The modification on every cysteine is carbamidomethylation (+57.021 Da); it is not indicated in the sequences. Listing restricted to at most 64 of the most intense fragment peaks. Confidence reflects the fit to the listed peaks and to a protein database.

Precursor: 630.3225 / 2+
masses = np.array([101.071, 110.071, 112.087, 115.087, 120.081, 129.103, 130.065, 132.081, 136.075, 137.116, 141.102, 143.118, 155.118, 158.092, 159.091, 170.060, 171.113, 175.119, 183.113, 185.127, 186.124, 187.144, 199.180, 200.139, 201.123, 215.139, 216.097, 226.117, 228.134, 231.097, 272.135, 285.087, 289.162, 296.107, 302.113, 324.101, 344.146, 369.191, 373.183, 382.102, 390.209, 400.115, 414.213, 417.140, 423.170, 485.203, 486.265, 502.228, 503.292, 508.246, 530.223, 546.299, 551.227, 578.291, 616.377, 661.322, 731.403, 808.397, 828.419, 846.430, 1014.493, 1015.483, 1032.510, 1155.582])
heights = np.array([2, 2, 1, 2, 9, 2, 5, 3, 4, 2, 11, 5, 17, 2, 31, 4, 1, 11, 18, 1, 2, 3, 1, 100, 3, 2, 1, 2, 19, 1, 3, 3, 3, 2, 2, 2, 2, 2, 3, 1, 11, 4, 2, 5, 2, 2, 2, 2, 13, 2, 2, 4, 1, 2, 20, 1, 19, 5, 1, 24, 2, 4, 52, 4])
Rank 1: NIWDDIITNR
Confidence: 99%
Chemical formula: C55H86N16O18
Share of listed intensity explained: 72%
Precursor neutral mass: 1258.630 Da
Peaks accounted for:
y1	175.119
y2	289.162
y3	390.209
y4	503.292
y5	616.377
y6	731.403
y7	846.430
y8	1032.510
b2	228.134
b3	414.213
y1-NH3	158.092
y2-NH3	272.135
y3-NH3	373.183
y4-NH3	486.265
y7-H2O	828.419
y8-H2O	1014.493
y8-NH3	1015.483
y8-NH3²⁺	508.246
a2	200.139
int IT-CO	187.144
int IT	215.139
int TN	216.097
int WD	302.113
int DDI	344.146
int WDD	417.140
int IWDD	530.223
immonium R-NH3	112.087
immonium W	159.091

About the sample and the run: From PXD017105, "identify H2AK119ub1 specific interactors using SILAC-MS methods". The origin of the sample is Homo sapiens. Conditions of this sample: strain: HEK293T; material: nuclear extract pull-down; extract: mononucleosome pull-down, in-gel digest; bait: H2AK119ub1 mononucleosome and unmodified H2A mononucleosome mixed. Proteolytic enzyme: trypsin. Acquisition: HCD on Q Exactive.